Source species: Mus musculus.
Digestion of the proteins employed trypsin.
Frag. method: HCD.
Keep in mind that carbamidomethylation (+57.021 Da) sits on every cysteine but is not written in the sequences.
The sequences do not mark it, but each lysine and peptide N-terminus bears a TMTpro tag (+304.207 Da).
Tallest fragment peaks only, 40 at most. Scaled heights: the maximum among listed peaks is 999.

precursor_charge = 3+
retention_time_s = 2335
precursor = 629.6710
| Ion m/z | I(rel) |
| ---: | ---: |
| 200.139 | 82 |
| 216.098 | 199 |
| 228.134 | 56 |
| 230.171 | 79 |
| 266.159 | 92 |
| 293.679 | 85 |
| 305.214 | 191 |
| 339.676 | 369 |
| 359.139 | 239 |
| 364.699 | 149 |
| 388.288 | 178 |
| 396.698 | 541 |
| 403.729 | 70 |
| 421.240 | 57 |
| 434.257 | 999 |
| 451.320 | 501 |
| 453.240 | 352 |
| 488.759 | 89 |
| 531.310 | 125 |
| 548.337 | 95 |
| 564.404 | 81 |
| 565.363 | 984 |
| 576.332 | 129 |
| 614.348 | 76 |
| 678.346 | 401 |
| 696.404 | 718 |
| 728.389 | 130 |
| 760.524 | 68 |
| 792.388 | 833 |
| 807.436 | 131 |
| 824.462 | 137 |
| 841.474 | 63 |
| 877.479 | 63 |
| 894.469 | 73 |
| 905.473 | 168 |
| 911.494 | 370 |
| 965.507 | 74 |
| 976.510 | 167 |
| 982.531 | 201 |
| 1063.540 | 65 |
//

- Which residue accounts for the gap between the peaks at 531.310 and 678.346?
  The gap comes to 147.036. The residue that fits is methionine (M) with oxidation, residue mass 147.035.

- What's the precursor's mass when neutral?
  1885.991 Da, calculated as (m/z − 1.00728) × 3.

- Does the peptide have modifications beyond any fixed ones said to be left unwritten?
  Affirmative: oxidation on M3.

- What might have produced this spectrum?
  EPM[Oxidation]NLASQMNK (99%)

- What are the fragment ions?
  200.139  int NL-CO
216.098  int SQ
228.134  int NL
305.214  cleaved tag
359.139  int PM[Oxidation]N
434.257  b1+
451.320  y1+
531.310  b2+
548.337  y2-NH3+
565.363  y2+
614.348  b3-CH4SO+
678.346  b3+
696.404  y3+
728.389  b4-CH4SO+
792.388  b4+
807.436  y4-NH3+
824.462  y4+
841.474  b5-CH4SO+
877.479  a5+
894.469  y5-NH3+
905.473  b5+
911.494  y5+
965.507  y6-NH3+
976.510  b6+
982.531  y6+
1063.540  b7+